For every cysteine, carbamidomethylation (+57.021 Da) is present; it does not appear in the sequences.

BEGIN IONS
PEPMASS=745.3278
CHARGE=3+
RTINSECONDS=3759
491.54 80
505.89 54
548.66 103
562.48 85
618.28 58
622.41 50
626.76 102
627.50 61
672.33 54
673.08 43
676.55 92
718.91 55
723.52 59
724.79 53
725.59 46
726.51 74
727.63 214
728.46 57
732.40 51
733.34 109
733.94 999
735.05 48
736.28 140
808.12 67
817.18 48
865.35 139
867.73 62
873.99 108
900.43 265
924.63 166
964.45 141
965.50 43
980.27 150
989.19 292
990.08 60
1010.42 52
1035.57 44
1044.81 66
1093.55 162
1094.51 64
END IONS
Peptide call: EKETNECHIEVDQMTNEK
Estimated confidence: confident
Modified residues: only the fixed ones; Chemical formula: C89H144N26O37S2; Calculated monoisotopic mass: 2232.9627 Da; Explained intensity: 63%; Cleavages seen: 9 of 17; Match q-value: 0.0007; Protein: Regulator of Ty1 transposition protein 107 (RTT107, P38850); Protein positions: 671-688; Protein's organism: Saccharomyces cerevisiae; Residues the ladder does not order: E1-K2, E6-C7, H8-I9, D12-Q13, M14-K18
Marked peaks:
562.48,b9-18^2
622.41,y5
626.76,b10-18^2
672.33,y11^2
676.55,b11-18^2
732.40,y6-18
733.34,y6-17
733.94,b12-18^2
817.18,y13^2
865.35,y7
873.99,y14^2
924.63,y15^2
964.45,y8
965.50,y8 13C
980.27,b16^2 or y16-18^2
989.19,y16^2
1010.42,b8-18
1093.55,y9
1094.51,y9 13C

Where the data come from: The sample material stems from Saccharomyces cerevisiae. The study seeks yeast proteins whose older copies are preferentially retained by mother cells at division, which may contribute to replicative aging. Virgin G1 cells were grown through one synchronized cycle while newly synthesized proteins were labelled with stable-isotope amino acids; mother and daughter cells were then separated and their proteomes analysed in three datasets, each fractionated. Conditions of this sample: run type: fraction series; material: daughter cells; time: one synchronized cell cycle from virgin G1 cells; fraction: 3. The digesting enzyme was trypsin. Instrument = LTQ Orbitrap. Fragment tolerance: 0.5 m/z.